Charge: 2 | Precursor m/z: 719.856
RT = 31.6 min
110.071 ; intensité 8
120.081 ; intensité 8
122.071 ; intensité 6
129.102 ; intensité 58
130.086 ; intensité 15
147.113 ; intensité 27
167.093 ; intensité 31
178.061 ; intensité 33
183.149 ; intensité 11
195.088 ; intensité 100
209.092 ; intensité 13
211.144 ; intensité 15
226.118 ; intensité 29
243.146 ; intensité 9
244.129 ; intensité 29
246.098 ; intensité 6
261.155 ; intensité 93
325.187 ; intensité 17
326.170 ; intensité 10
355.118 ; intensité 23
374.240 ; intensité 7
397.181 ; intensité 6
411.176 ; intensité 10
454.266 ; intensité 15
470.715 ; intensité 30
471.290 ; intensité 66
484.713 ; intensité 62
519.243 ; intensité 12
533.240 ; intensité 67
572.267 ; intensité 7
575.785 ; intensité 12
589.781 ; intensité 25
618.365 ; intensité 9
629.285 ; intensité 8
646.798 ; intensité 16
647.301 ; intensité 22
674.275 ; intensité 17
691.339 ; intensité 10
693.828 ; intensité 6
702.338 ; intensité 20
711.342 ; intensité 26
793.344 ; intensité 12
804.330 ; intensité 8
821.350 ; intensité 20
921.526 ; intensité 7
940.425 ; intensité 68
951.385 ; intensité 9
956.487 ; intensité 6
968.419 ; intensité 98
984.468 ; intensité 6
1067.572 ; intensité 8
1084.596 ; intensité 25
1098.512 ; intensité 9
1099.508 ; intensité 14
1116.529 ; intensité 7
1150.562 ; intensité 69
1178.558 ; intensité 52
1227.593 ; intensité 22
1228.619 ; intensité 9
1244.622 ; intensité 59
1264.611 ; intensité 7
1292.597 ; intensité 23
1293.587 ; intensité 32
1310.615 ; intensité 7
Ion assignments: 110.07 Imm-H | 120.08 Imm-F | 129.10 y1-H2O | 130.09 y1-NH3 | 147.11 y1 | 167.09 a2 | 183.15 int(PL-CO) | 195.09 b2 | 211.14 int(PL) | 243.15 y2-H2O | 244.13 y2-NH3 | 261.16 y2 | 325.19 int(PLN) | 355.12 b3 | 374.24 y3 | 411.18 b6^2 | 454.27 y4-NH3 | 471.29 y4 | 484.71 b7^2 | 533.24 b8^2 | 589.78 b9^2 | 618.37 y5 | 646.80 b10^2 | 647.30 b10^2 isotope | 674.28 b5 | 691.34 y10^2 | 711.34 parent-NH3^2 | 804.33 b6-NH3 | 821.35 b6 | 921.53 y7 | 940.43 a7 | 951.39 b7-NH3 | 968.42 b7 | 1067.57 y8-NH3 | 1084.60 y8 | 1150.56 a9 | 1178.56 b9 | 1227.59 y9-NH3 | 1244.62 y9 | 1264.61 a10 | 1292.60 b10
Rank 1: GHC(+57.02)YRFFPLNK
Posterior probability: 0.99
Modified residues: carbamidomethylation on C3 | Molecular formula: C67H95N19O15S | Matched intensity: 81% | Measured neutral mass: 1437.697 Da

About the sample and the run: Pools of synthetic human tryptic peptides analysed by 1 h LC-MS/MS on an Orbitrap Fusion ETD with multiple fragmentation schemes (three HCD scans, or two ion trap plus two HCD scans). Sample conditions: run type: standard. Spectra were acquired by HCD fragmentation. Origin: chemical peptide synthesis.